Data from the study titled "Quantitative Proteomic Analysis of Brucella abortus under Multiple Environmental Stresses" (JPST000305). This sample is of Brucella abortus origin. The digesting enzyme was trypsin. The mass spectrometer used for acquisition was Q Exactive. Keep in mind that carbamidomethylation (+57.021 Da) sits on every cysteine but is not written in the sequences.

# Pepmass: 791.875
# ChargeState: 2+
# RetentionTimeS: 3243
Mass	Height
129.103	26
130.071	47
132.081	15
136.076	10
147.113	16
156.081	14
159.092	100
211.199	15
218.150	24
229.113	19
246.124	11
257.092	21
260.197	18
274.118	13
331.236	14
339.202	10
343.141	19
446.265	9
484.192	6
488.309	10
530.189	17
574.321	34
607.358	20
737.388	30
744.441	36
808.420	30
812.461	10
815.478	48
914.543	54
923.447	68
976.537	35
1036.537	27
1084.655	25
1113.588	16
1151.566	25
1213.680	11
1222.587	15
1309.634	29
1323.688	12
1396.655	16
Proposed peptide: WSSADIDAYGADIAK (confidence 99%)
Modifications: none
Explained intensity: 53%
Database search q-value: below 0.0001
From protein: Ribokinase (rbsK, Q57A76)
Residues: 123-137
Observed mass: 1581.735 Da
Assignments: y(1)-18 129.10; imm(Y) 136.08; y(1) 147.11; imm(W) 159.09; y(2) 218.15; a(2) 246.12; b(2) 274.12; y(3) 331.24; b(3)-18 343.14; y(4) 446.27; y(6) 574.32; y(7) 737.39; y(8) 808.42; y(9) 923.45; y(10) 1036.54; y(11) 1151.57; y(12) 1222.59; y(13) 1309.63; y(14) 1396.66